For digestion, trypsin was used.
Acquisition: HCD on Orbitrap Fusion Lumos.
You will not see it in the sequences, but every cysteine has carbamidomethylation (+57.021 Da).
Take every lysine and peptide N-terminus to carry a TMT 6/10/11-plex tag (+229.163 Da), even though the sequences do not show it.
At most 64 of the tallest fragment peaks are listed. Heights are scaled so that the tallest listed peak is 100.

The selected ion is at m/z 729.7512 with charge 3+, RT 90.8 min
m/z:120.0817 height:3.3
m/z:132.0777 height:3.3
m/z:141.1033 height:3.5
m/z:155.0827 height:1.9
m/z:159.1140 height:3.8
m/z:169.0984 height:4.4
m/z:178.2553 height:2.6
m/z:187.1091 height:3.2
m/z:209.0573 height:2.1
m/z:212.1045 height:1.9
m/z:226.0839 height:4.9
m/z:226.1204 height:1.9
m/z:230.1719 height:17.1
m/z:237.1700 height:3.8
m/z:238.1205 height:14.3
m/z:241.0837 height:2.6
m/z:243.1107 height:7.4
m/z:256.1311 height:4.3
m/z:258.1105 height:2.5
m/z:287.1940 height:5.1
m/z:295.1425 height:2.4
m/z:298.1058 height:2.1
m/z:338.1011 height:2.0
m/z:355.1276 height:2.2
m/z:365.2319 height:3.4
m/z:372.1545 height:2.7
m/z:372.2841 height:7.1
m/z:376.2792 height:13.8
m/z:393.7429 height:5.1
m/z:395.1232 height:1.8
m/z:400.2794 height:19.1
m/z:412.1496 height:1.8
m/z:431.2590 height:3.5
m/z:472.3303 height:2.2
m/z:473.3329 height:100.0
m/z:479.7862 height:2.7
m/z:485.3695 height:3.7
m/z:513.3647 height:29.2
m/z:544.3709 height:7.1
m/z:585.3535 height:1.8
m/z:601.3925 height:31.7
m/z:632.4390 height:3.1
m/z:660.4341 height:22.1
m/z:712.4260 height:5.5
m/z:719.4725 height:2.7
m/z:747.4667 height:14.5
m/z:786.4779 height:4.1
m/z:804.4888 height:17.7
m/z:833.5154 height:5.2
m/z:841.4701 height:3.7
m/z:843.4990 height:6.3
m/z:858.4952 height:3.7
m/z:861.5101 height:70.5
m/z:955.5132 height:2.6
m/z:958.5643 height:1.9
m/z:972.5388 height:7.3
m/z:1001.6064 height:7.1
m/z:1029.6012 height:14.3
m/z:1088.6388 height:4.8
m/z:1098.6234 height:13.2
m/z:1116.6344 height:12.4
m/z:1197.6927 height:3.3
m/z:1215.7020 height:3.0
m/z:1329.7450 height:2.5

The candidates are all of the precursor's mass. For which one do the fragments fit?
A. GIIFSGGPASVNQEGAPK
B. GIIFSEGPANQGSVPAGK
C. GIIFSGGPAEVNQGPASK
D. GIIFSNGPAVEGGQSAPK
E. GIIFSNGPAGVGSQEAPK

Answer: A

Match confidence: 0.99
Fragment annotation:
* 473.3329 = y(2)
* 861.5101 = b(7)
* 601.3925 = y(4)
* 513.3647 = b(3)
* 660.4341 = b(4)
* 400.2794 = b(2)
* 804.4888 = b(6)
* 230.1719 = tag ion
* 747.4667 = b(5)
* 238.1205 = int. PAS-H2O
* 1029.6012 = b(9)
* 376.2792 = y(1)
* 1098.6234 = b(10)-H2O
* 1116.6344 = b(10)
* 243.1107 = int. NQ
* 972.5388 = y(7)
* 544.3709 = y(3)
* 1001.6064 = a(9)
* 372.2841 = a(2)
* 843.4990 = b(7)-H2O
* 712.4260 = y(5)-H2O
* 833.5154 = a(7)
* 287.1940 = b(1)
* 1088.6388 = a(10)
* 169.0984 = int. PA
* 256.1311 = int. PAS
* 786.4779 = b(6)-H2O
* 237.1700 = y(2)²⁺
* 159.1140 = int. SV-CO
* 841.4701 = y(6)-NH3
* 858.4952 = y(6)
* 485.3695 = a(3)
* 141.1033 = int. PA-CO
* 1197.6927 = b(11)-H2O
* 120.0817 = Imm-F
* 187.1091 = int. SV
* 632.4390 = a(4)
* 1215.7020 = b(11)
* 719.4725 = a(5)
* 372.1545 = int. NQE
* 955.5132 = y(7)-NH3
* 258.1105 = int. QE
* 1329.7450 = b(12)
* 212.1045 = int. GGP
* 155.0827 = int. GP
* 958.5643 = b(8)
* 226.1204 = int. GPA